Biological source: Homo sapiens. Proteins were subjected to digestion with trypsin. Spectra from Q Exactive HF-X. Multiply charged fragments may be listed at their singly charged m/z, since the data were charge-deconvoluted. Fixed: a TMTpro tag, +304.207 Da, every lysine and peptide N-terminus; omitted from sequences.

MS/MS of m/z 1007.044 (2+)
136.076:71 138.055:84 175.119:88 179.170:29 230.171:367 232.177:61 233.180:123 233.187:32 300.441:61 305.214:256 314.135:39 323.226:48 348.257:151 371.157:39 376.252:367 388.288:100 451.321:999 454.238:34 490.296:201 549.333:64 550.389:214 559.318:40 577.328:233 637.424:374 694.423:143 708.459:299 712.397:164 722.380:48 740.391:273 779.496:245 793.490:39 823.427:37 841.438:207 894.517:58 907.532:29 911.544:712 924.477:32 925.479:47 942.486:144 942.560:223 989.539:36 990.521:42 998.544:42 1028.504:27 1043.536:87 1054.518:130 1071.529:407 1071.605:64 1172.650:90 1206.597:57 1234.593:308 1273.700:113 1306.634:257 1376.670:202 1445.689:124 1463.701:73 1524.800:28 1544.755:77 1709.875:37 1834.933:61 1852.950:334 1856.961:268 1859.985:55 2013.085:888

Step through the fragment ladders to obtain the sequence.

Since the precursor at m/z 1007.044 has charge 2+, its neutral mass is 2012.073 Da.

y ions: C-terminus first, starting mass water plus a proton (19.018):
y1 451.321: +432.303 = K(+304.21)
y2 550.389: +99.068 = V
y3 637.424: +87.035 = S
y4 708.459: +71.035 = A
y5 779.496: +71.037 = A
y6 942.560: +163.064 = Y
y7 1071.605: +129.045 = E
y8 1172.650: +101.045 = T
y9 1273.700: +101.050 = T
Final y -> MH+: 739.38 = an unread stretch

Series: b; read from: N-terminus; start: a proton (1.007):
b1 376.252: +375.245 = A with the terminal +304.21
b2 490.296: +114.044 = N
b3 577.328: +87.032 = S
b4 740.391: +163.063 = Y
b5 841.438: +101.047 = T
b6 942.486: +101.048 = T
b7 1071.529: +129.043 = E
b8 1234.593: +163.064 = Y
b10 1376.670: +142.077 = maybe A + A
b11 1463.701: +87.031 = S
Between the last b ion and the whole peptide (MH+ - H2O): 531.37 = a gap (could be K(+304.21) + V, in either order)

The peptide ANSYTTEYAASVK is the match, with a theoretical mass of 2012.071 Da.

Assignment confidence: 99%
Peak labels: 451.32 = y1 | 550.39 = y2 | 637.42 = y3 | 708.46 = y4 | 779.50 = y5 | 942.56 = y6 | 1071.61 = y7 | 1172.65 = y8 | 1273.70 = y9 | 376.25 = b1 | 490.30 = b2 | 577.33 = b3 | 740.39 = b4 | 841.44 = b5 | 942.49 = b6 | 1071.53 = b7 | 1234.59 = b8 | 1376.67 = b10 | 1463.70 = b11 | 559.32 = b3-H2O | 722.38 = b4-H2O | 823.43 = b5-H2O | 924.48 = b6-H2O | 1445.69 = b11-H2O | 1544.76 = b12-H2O | 348.26 = a1 | 549.33 = a3 | 712.40 = a4 | 1043.54 = a7 | 1206.60 = a8 | 2013.09 = prec | 136.08 = imm. Y | 305.21 = whole tag